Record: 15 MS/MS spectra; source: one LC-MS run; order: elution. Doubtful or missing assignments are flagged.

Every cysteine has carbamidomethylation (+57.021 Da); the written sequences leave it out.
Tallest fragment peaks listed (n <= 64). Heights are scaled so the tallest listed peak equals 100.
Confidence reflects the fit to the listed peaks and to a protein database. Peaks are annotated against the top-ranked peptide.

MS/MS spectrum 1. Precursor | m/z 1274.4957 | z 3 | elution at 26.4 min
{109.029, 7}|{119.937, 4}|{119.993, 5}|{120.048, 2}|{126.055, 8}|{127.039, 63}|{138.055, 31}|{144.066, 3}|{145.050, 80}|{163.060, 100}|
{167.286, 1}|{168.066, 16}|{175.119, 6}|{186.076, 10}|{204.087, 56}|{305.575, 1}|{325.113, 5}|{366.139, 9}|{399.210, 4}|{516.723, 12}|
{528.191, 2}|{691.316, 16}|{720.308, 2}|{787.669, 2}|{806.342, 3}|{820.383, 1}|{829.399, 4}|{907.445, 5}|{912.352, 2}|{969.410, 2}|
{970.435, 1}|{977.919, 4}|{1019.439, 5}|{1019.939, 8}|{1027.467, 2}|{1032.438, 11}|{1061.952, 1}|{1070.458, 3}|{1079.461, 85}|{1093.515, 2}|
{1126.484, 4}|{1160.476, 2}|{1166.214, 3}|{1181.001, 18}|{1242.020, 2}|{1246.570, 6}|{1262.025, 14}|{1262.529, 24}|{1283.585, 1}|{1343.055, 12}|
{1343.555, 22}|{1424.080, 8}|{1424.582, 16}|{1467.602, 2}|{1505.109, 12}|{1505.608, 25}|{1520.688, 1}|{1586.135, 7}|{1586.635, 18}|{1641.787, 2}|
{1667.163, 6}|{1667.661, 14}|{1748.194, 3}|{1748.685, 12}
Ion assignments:
m/z 175.119: y1 +R
m/z 399.210: y3 +SH
m/z 691.316: y5 +YE
m/z 806.342: y6 +D
m/z 1032.438: y8 +PE
m/z 516.723: y8++
m/z 1246.570: y10 +TI
m/z 138.055: HexNAc fragment oxonium
m/z 144.066: HexNAc fragment oxonium
m/z 168.066: HexNAc-2H2O oxonium
m/z 186.076: HexNAc-H2O oxonium
m/z 204.087: HexNAc oxonium
m/z 366.139: HexHexNAc oxonium
m/z 528.191: Hex2HexNAc oxonium
m/z 787.669: Y2+++
m/z 977.919: Y0++
m/z 1079.461: Y1++
m/z 1181.001: Y2++
m/z 1262.025: Y3++
m/z 1343.055: Y4++
m/z 1424.080: Y5++
m/z 1262.529: Y3++ iso1
m/z 1343.555: Y4++ iso1
m/z 1424.582: Y5++ iso1
Hits:
1. YRCN[+1864.6342]DTIPEDYESHR with an M+2 precursor - 90%
Elemental formula: C151H235N27O85S
Stretches of unproven order: Y1-D5, T6-I7, P8-E9, Y11-E12, S13-H14

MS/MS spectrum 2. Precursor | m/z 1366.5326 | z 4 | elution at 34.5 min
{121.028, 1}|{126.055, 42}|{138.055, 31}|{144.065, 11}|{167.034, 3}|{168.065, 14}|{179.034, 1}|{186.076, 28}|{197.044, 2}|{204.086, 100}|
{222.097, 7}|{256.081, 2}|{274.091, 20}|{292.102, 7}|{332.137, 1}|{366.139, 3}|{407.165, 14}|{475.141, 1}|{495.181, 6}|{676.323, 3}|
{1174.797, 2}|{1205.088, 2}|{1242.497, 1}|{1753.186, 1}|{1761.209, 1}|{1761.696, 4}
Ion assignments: -
Hits: unidentified

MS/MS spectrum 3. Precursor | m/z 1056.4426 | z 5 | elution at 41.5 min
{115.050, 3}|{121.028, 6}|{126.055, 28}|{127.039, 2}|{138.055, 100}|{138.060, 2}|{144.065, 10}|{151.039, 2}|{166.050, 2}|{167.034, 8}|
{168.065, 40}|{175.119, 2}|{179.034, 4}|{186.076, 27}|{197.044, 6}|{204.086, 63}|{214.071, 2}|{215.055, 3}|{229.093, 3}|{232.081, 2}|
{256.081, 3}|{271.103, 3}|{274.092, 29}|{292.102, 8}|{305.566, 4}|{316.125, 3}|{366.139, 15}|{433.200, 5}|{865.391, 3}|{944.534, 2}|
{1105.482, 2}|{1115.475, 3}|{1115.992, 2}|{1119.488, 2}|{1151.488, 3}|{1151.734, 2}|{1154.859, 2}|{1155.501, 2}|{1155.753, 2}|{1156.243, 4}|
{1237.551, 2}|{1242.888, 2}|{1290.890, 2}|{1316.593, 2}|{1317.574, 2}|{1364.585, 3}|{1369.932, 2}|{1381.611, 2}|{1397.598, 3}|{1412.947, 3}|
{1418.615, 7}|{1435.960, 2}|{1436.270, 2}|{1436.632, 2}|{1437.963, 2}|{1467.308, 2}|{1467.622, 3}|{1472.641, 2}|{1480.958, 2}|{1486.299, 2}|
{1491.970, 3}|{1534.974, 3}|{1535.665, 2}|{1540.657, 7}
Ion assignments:
m/z 175.119: y1 +R
m/z 865.391: y7
m/z 433.200: y7++
m/z 115.050: b2 +GG
m/z 229.093: b3 +N
m/z 316.125: b4 +S
m/z 1115.475: b11
m/z 138.055: HexNAc fragment oxonium
m/z 144.065: HexNAc fragment oxonium
m/z 168.065: HexNAc-2H2O oxonium
m/z 186.076: HexNAc-H2O oxonium
m/z 204.086: HexNAc oxonium
m/z 366.139: HexHexNAc oxonium
m/z 1242.888: Y1+Fuc+++
m/z 1369.932: Y4+++
Hits:
1. GGNSNGALCHFPFLYNNRNYTDCTSEGRR, glycosylated (about 1899 Da of glycan, composition uncertain), taking the precursor as the M+2 isotope peak - 90%

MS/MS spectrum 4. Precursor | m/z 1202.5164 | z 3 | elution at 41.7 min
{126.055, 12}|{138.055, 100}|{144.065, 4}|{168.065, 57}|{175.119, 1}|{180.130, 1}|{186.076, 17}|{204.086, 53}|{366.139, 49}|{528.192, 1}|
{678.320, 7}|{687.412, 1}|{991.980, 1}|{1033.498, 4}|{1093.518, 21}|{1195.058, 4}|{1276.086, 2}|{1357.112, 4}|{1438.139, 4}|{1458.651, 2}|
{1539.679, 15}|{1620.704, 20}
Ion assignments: -
Hits: unknown

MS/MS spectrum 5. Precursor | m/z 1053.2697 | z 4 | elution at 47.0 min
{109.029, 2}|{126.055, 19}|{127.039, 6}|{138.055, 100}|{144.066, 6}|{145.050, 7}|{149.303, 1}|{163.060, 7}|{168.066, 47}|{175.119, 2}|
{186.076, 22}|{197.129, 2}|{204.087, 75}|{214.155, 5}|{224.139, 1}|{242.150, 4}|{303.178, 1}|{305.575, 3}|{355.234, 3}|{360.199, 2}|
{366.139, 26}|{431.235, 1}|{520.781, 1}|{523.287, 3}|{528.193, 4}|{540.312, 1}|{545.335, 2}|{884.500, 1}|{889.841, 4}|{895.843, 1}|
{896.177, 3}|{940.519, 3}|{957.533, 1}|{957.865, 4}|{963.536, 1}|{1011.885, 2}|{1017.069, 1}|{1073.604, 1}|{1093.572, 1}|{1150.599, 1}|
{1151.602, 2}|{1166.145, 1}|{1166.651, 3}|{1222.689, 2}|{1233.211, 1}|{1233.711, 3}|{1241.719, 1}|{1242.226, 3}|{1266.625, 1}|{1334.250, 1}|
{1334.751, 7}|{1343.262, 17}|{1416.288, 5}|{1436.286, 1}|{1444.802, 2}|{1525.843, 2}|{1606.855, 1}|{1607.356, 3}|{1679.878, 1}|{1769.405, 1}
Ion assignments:
m/z 175.119: y1 +R
m/z 545.335: y10++
m/z 242.150: b2 +QL
m/z 355.234: b3 +I
m/z 540.312: b5 +NA
m/z 224.139: b2-H2O
m/z 523.287: b5-NH3
m/z 214.155: a2
m/z 138.055: HexNAc fragment oxonium
m/z 144.066: HexNAc fragment oxonium
m/z 168.066: HexNAc-2H2O oxonium
m/z 186.076: HexNAc-H2O oxonium
m/z 204.087: HexNAc oxonium
m/z 366.139: HexHexNAc oxonium
m/z 528.193: Hex2HexNAc oxonium
m/z 895.843: Y1+++
m/z 1241.719: Y0++
m/z 1343.262: Y1++
m/z 1416.288: Y1+Fuc++
m/z 1444.802: Y2++
m/z 1606.855: Y4++
m/z 896.177: Y1+++ iso1
m/z 1242.226: Y0++ iso1
m/z 1607.356: Y4++ iso1
Hits:
1. QLINALQIN[+1727.6130]NTAVGHALVLPARR - 90%
Elemental formula: C175H297N39O79
Stretches of unproven order: Q1-L2, N4-A5, L6-V13, G14-R22

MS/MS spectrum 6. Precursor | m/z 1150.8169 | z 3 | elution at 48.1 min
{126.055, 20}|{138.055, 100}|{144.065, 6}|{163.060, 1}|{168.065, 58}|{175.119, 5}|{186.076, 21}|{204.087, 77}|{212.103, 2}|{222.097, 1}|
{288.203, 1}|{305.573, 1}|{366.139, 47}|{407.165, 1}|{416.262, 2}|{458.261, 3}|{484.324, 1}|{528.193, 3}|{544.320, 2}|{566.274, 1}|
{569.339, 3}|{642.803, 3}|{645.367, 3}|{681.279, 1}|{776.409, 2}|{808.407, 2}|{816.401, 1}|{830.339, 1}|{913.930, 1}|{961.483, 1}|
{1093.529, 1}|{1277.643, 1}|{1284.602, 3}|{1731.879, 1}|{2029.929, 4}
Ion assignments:
m/z 175.119: y1 +R
m/z 288.203: y2 +I
m/z 416.262: y3 +Q
m/z 544.320: y4 +Q
m/z 645.367: y5 +T
m/z 776.409: y6 +M
m/z 961.483: y8 +AN
m/z 138.055: HexNAc fragment oxonium
m/z 144.065: HexNAc fragment oxonium
m/z 168.065: HexNAc-2H2O oxonium
m/z 186.076: HexNAc-H2O oxonium
m/z 204.087: HexNAc oxonium
m/z 366.139: HexHexNAc oxonium
m/z 528.193: Hex2HexNAc oxonium
m/z 913.930: Y0++
m/z 2029.929: Y1
Hits:
1. GTFTDCALAN[+1622.5816]MTQQIR with an M+1 precursor - 90%
Elemental formula: C137H225N27O71S2
Stretches of unproven order: G1-L8, A9-N10

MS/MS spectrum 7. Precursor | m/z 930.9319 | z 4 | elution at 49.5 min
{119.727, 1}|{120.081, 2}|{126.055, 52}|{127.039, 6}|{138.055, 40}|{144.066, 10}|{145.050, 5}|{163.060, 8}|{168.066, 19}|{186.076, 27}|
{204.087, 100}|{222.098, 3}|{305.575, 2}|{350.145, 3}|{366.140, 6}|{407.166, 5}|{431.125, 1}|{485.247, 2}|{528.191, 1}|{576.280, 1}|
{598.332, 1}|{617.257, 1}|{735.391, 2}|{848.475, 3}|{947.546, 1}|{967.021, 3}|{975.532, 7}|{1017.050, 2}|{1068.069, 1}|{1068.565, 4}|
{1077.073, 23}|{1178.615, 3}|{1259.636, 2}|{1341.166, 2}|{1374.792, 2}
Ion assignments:
m/z 485.247: y4
m/z 598.332: y5 +L
m/z 735.391: y6 +H
m/z 848.475: y7 +L
m/z 947.546: y8 +V
m/z 1374.792: y12
m/z 576.280: b5
m/z 138.055: HexNAc fragment oxonium
m/z 144.066: HexNAc fragment oxonium
m/z 168.066: HexNAc-2H2O oxonium
m/z 186.076: HexNAc-H2O oxonium
m/z 204.087: HexNAc oxonium
m/z 366.140: HexHexNAc oxonium
m/z 528.191: Hex2HexNAc oxonium
m/z 975.532: Y0++
m/z 1077.073: Y1++
m/z 1178.615: Y2++
m/z 1259.636: Y3++
m/z 120.081: imm F
Hits:
1. NSFNISNLLVLHLSHNK with an N-glycan of about 1769 Da, composition not settled, taking the precursor as the M+2 isotope peak - 90%

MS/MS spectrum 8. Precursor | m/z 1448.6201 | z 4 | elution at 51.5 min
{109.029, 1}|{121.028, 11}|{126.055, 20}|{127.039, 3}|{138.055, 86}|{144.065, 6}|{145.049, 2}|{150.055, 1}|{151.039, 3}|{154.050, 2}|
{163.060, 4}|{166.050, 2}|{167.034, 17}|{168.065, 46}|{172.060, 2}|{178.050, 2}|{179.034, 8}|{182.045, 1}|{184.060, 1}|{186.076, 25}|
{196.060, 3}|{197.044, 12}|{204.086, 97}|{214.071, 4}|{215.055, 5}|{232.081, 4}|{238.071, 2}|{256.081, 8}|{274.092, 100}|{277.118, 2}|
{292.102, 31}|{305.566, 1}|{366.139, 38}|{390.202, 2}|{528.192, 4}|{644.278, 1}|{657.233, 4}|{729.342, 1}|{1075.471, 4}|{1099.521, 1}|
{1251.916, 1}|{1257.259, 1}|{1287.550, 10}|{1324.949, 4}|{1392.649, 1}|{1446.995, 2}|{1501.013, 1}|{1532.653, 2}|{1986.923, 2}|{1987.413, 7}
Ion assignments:
m/z 729.342: y7
m/z 1075.471: y10 +SQM
m/z 1287.550: y12 +PD
m/z 644.278: y12++
m/z 277.118: b2 +FE
m/z 390.202: b3 +L
m/z 1099.521: b9
m/z 1532.653: b13
m/z 138.055: HexNAc fragment oxonium
m/z 144.065: HexNAc fragment oxonium
m/z 168.065: HexNAc-2H2O oxonium
m/z 186.076: HexNAc-H2O oxonium
m/z 204.086: HexNAc oxonium
m/z 366.139: HexHexNAc oxonium
m/z 528.192: Hex2HexNAc oxonium
m/z 1257.259: Y0+++
m/z 1324.949: Y1+++
m/z 1392.649: Y2+++
m/z 1986.923: Y1++
m/z 1987.413: Y1++ iso1
Hits:
1. FELLGCELHGCSEPLGLKNNTIPDSQMSASSSYK plus an N-glycan near 2020 Da; its composition is open, taking the precursor as the M+2 isotope peak - 90%

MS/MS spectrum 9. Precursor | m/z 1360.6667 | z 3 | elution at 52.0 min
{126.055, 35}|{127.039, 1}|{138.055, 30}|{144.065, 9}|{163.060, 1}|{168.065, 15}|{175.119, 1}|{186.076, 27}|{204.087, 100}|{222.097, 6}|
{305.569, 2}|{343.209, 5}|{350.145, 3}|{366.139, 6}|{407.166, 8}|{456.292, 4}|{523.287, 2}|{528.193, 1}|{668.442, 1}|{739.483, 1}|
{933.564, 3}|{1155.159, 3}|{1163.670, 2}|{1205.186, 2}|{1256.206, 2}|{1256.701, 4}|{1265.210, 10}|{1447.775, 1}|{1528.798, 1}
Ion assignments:
m/z 175.119: y1 +R
m/z 343.209: y3 +PA
m/z 456.292: y4 +L
m/z 668.442: y6 +LV
m/z 739.483: y7 +A
m/z 933.564: y9 +GH
m/z 523.287: b5-NH3
m/z 138.055: HexNAc fragment oxonium
m/z 144.065: HexNAc fragment oxonium
m/z 168.065: HexNAc-2H2O oxonium
m/z 186.076: HexNAc-H2O oxonium
m/z 204.087: HexNAc oxonium
m/z 366.139: HexHexNAc oxonium
m/z 528.193: Hex2HexNAc oxonium
m/z 1163.670: Y0++
m/z 1265.210: Y1++
m/z 1447.775: Y3++
m/z 1528.798: Y4++
Hits:
1. QLINALQINNTAVGHALVLPAR plus an N-glycan near 1753 Da; its composition is open, taking the precursor as the M+1 isotope peak - 90%

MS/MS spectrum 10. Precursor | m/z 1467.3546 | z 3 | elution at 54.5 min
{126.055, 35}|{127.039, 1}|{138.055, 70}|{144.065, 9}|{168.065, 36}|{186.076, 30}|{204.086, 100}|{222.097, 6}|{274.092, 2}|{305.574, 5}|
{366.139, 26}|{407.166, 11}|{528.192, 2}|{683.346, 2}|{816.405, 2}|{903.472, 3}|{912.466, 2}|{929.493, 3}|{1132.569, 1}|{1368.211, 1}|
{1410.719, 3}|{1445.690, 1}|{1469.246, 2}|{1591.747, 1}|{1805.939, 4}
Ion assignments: -
Hits: none found

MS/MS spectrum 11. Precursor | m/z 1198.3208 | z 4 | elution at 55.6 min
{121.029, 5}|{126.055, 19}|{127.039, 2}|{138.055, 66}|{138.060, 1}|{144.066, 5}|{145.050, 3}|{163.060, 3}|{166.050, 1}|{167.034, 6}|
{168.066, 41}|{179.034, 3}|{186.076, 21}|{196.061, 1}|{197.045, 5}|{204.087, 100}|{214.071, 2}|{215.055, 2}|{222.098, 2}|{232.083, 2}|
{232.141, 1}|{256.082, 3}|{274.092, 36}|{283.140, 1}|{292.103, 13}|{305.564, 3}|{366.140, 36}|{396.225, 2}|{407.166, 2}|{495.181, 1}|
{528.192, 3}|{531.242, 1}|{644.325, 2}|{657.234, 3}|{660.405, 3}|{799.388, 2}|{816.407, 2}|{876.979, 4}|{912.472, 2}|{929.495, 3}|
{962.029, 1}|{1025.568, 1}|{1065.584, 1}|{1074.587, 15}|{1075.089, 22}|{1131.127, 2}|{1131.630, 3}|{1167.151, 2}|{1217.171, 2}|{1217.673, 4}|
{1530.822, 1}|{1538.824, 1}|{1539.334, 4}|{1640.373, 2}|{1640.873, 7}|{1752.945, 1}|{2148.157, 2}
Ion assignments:
m/z 660.405: y6
m/z 1025.568: y9 +HLD
m/z 1752.945: y16
m/z 876.979: y16++
m/z 962.029: y18++ +GL
m/z 2148.157: y20 +PQ
m/z 1074.587: y20++
m/z 1131.127: y21++ +I
m/z 1217.171: y23++ +TA
m/z 531.242: b5
m/z 644.325: b6 +I
m/z 816.407: b8 +TA
m/z 929.495: b9 +I
m/z 1065.584: y20-H2O++
m/z 799.388: b8-NH3
m/z 912.472: b9-NH3
m/z 138.055: HexNAc fragment oxonium
m/z 144.066: HexNAc fragment oxonium
m/z 168.066: HexNAc-2H2O oxonium
m/z 186.076: HexNAc-H2O oxonium
m/z 204.087: HexNAc oxonium
m/z 366.140: HexHexNAc oxonium
m/z 528.192: Hex2HexNAc oxonium
m/z 1538.824: Y0++
m/z 1640.373: Y1++
m/z 283.140: internal PQG
m/z 396.225: internal IPQG
m/z 1075.089: y20++ iso1
m/z 1131.630: y21++ iso1
m/z 1217.673: y23++ iso1
m/z 1539.334: Y0++ iso1
m/z 1640.873: Y1++ iso1
Hits:
1. ISDTNITAIPQGLPTSLTEVHLDGNKITK with an N-glycan of about 1712 Da, composition not settled, taking the precursor as the M+2 isotope peak - 90%

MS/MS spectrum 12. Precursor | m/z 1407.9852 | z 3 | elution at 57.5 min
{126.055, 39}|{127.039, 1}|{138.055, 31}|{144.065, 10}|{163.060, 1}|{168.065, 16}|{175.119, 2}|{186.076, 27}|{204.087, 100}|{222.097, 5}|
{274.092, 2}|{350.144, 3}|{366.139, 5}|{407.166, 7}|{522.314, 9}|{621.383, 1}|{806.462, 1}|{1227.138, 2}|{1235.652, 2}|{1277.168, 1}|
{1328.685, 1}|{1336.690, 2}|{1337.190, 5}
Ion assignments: -
Hits: none found

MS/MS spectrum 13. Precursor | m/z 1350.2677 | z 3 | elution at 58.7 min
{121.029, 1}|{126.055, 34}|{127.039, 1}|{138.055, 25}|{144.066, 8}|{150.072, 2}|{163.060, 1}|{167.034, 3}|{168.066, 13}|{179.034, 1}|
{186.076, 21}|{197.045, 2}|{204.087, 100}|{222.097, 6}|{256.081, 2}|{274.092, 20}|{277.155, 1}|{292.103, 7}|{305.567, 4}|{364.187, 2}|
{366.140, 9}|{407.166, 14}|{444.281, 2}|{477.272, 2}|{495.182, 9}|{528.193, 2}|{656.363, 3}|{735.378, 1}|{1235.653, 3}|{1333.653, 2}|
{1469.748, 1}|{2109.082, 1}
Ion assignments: -
Hits: unassigned

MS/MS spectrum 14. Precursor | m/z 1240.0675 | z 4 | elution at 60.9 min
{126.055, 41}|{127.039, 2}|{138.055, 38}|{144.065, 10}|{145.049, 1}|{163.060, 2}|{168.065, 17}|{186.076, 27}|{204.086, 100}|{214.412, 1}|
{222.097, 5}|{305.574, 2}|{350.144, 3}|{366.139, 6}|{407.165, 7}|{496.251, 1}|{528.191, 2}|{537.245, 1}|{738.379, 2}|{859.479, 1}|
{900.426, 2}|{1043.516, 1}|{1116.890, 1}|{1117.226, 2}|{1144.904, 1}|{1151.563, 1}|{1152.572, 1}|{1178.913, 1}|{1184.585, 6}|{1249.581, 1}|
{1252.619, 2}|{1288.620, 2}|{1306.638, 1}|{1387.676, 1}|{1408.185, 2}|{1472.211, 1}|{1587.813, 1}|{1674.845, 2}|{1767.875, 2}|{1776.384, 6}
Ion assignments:
m/z 537.245: y5
m/z 1249.581: y11
m/z 900.426: y15++
m/z 496.251: b5
m/z 738.379: b7 +LE
m/z 1151.563: b11
m/z 138.055: HexNAc fragment oxonium
m/z 144.065: HexNAc fragment oxonium
m/z 168.065: HexNAc-2H2O oxonium
m/z 186.076: HexNAc-H2O oxonium
m/z 204.086: HexNAc oxonium
m/z 366.139: HexHexNAc oxonium
m/z 528.191: Hex2HexNAc oxonium
m/z 1116.890: Y0+++
m/z 1184.585: Y1+++
m/z 1674.845: Y0++
m/z 1776.384: Y1++
m/z 1117.226: Y0+++ iso1
m/z 1152.572: b11 iso1
Hits:
1. VPNNALEGLENLTALYLHHNEIQEVGSSMR plus an N-glycan near 1607 Da; its composition is open, taking the precursor as the M+2 isotope peak - 90%

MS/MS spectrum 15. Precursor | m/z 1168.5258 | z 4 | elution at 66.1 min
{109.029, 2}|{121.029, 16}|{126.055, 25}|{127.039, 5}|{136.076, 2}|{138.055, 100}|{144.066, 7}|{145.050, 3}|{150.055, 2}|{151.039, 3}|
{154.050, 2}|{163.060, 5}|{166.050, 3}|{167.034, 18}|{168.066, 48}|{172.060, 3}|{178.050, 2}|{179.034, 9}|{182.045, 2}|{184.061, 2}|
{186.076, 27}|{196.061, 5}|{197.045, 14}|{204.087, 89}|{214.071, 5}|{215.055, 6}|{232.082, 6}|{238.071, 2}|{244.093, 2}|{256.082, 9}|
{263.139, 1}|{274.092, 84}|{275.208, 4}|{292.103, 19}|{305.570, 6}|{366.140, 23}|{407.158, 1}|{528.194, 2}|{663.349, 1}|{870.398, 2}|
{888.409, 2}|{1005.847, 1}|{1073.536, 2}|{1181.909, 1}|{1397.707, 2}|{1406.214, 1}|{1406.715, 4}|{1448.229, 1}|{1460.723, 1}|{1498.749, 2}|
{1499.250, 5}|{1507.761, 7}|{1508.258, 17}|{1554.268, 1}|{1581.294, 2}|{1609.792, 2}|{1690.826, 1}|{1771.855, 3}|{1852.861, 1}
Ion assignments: -
Hits: unidentified

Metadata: Sampled organism(s): Mus musculus. Sample details: treatment: pulsed SILAC heavy lysine diet. Proteolytic enzyme: trypsin. Precursors were fragmented using HCD.